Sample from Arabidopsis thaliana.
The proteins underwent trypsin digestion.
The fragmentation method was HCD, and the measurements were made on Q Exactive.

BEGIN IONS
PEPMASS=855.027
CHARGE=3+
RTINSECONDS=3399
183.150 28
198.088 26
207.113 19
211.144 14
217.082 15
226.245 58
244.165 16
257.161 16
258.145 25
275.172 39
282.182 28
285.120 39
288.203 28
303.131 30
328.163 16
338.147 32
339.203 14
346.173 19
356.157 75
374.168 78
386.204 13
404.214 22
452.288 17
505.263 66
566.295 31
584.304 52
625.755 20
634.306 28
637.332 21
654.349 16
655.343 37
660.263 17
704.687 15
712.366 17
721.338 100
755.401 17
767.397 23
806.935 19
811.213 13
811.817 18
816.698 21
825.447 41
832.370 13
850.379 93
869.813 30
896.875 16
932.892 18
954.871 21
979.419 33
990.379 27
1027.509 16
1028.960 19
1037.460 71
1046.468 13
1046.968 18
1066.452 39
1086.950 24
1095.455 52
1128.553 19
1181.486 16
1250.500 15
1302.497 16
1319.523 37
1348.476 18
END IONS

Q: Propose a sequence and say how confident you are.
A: ASGSAPIAGLSDTSS(+79.97)DSEESETEQK (95%)

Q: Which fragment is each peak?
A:
| m/z | ion |
|---|---|
| 721.338 | y6 |
| 850.379 | y7 |
| 374.168 | b5 |
| 356.157 | b5-18 |
| 505.263 | y4 |
| 584.304 | b7 |
| 1095.455 | y20(2+) |
| 825.447 | b10 |
| 275.172 | y2 |
| 285.120 | b4-18 |
| 1066.452 | y9 |
| 655.343 | b8 |
| 979.419 | y8 |
| 566.295 | b7-18 |
| 869.813 | y15(2+) |
| 303.131 | b4 |
| 183.150 | internal PI-28 |
| 282.182 | internal API |
| 634.306 | y5 |
| 990.379 | y18(2+) |
| 198.088 | b3-18 |
| 258.145 | y2-17 |
| 1086.950 | y20-17(2+) |
| 404.214 | y3 |
| 954.871 | y17(2+) |
| 637.332 | b8-18 |
| 625.755 | y11-98(2+) |
| 346.173 | a5 |
| 1128.553 | b13 |
| 1046.968 | y20-98(2+) isotope |
| 1348.476 | y11 |
| 712.366 | b9 |
| 452.288 | internal PIAGL |
| 1181.486 | y10 |
| 257.161 | y2-18 |
| 1027.509 | b12 |
| 217.082 | internal DT |
| 1250.500 | y11-98 |
| 339.203 | internal PIAG |
| 211.144 | internal PI |
| 386.204 | y3-18 |
| 832.370 | y7-18 |
| 1046.468 | y20-98(2+) |

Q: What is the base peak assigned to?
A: At m/z 721.338 the ion is y6, which denotes the last 6 residues (SETEQK), charge 1+.

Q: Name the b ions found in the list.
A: b4, b5, b7, b8, b9, b10, b12 and b13.